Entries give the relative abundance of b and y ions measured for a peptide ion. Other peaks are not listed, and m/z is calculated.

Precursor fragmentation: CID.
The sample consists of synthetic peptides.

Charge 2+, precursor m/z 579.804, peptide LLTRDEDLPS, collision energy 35
(203.103,27) (y2)|(227.175,3) (b2)|(316.187,3) (y3)|(328.223,6) (b3)|(466.720,59) (y8^2+)
(478.756,2) (b8^2+)|(523.262,1) (y9^2+)|(527.282,33) (b9^2+)|(560.256,2) (y5)|(728.394,2) (b6)
(843.421,6) (b7)|(932.432,9) (y8)|(956.505,100) (b8)

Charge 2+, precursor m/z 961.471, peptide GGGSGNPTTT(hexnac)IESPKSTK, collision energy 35
(316.125,5) (b5)|(335.193,11) (y3)|(430.168,2) (b6)|(527.221,4) (b7)|(560.340,50) (y5)
(597.317,5) (y9^2+)|(628.269,8) (b8)|(647.372,100) (y6)|(698.364,3) (y11^2+)|(729.316,18) (b9)
(746.891,3) (y12^2+)|(776.415,51) (y7)|(794.378,6) (b15^2+)|(803.912,2) (y13^2+)|(832.423,12) (y14^2+)
(837.894,20) (b16^2+)|(875.939,4) (y15^2+)|(888.418,2) (b17^2+)|(889.499,74) (y8)|(904.450,5) (y16^2+)
(932.960,5) (y17^2+)|(1193.626,6) (y9)|(1275.570,2) (b12)|(1294.674,10) (y10)|(1395.721,4) (y11)
(1492.774,42) (y12)|(1587.750,12) (b15)|(1674.782,1) (b16)

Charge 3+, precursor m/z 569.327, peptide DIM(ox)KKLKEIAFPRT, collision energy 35
(187.113,6) (y3^2+)|(229.118,6) (b2)|(276.167,3) (y2)|(373.219,33) (y3)|(376.154,6) (b3)
(437.265,52) (b7^2+)|(481.277,15) (y8^2+)|(501.786,24) (b8^2+)|(504.249,6) (b4)|(520.288,61) (y4)
(537.819,15) (y9^2+)|(558.328,39) (b9^2+)|(591.325,100) (y5)|(593.847,33) (b10^2+)|(601.866,27) (y10^2+)
(632.344,6) (b5)|(665.914,33) (y11^2+)|(667.381,18) (b11^2+)|(704.409,52) (y6)|(739.432,55) (y12^2+)
(745.428,12) (b6)|(793.958,6) (b13^2+)|(833.452,45) (y7)|(873.523,3) (b7)

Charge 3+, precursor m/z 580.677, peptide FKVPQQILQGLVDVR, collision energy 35
(175.119,1) (y1)|(274.187,42) (y2)|(276.171,21) (b2)|(329.698,2) (y6^2+)|(364.708,2) (b6^2+)
(375.239,17) (b3)|(389.214,24) (y3)|(393.727,11) (y7^2+)|(421.250,23) (b7^2+)|(450.269,14) (y8^2+)
(472.292,2) (b4)|(477.792,65) (b8^2+)|(488.283,60) (y4)|(506.811,4) (y9^2+)|(541.821,100) (b9^2+)
(570.332,16) (b10^2+)|(570.840,20) (y10^2+)|(600.350,4) (b5)|(601.367,18) (y5)|(626.874,84) (b11^2+)
(634.870,2) (y11^2+)|(658.388,87) (y6)|(676.408,31) (b12^2+)|(683.396,62) (y12^2+)|(728.409,7) (b6)
(732.930,52) (y13^2+)|(733.922,77) (b13^2+)|(783.456,5) (b14^2+)|(786.447,65) (y7)|(796.978,1) (y14^2+)
(841.493,19) (b7)|(899.531,14) (y8)|(954.577,18) (b8)|(1012.615,2) (y9)|(1082.636,2) (b9)
(1139.657,2) (b10)|(1140.674,1) (y10)

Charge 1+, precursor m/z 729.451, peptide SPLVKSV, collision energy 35
(298.176,43) (b3)|(333.213,32) (y3)|(397.245,100) (b4)|(432.282,20) (y4)|(525.340,58) (b5)
(545.366,8) (y5)|(612.372,76) (b6)|(642.419,2) (y6)

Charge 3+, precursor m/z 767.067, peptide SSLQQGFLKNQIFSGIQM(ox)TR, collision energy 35
(276.167,5) (y2)|(288.155,1) (b3)|(361.187,1) (y6^2+)|(404.703,4) (y7^2+)|(416.214,4) (b4)
(423.202,11) (y3)|(478.237,18) (y8^2+)|(534.779,3) (y9^2+)|(544.273,7) (b5)|(551.261,37) (y4)
(552.296,8) (b10^2+)|(598.808,6) (y10^2+)|(601.294,2) (b6)|(616.325,30) (b11^2+)|(655.830,13) (y11^2+)
(664.345,44) (y5)|(672.867,72) (b12^2+)|(719.877,20) (y12^2+)|(721.366,51) (y6)|(746.401,37) (b13^2+)
(748.362,11) (b7)|(776.419,6) (y13^2+)|(789.917,19) (b14^2+)|(808.398,51) (y7)|(818.428,13) (b15^2+)
(849.953,4) (y14^2+)|(861.446,14) (b8)|(874.970,23) (b16^2+)|(878.464,27) (y15^2+)|(938.999,11) (b17^2+)
(942.493,16) (y16^2+)|(955.467,100) (y8)|(989.541,5) (b9)|(1006.523,7) (y17^2+)|(1012.517,13) (b18^2+)
(1063.041,4) (b19^2+)|(1068.551,12) (y9)|(1103.584,4) (b10)|(1196.609,1) (y10)|(1231.643,5) (b11)
(1344.727,7) (b12)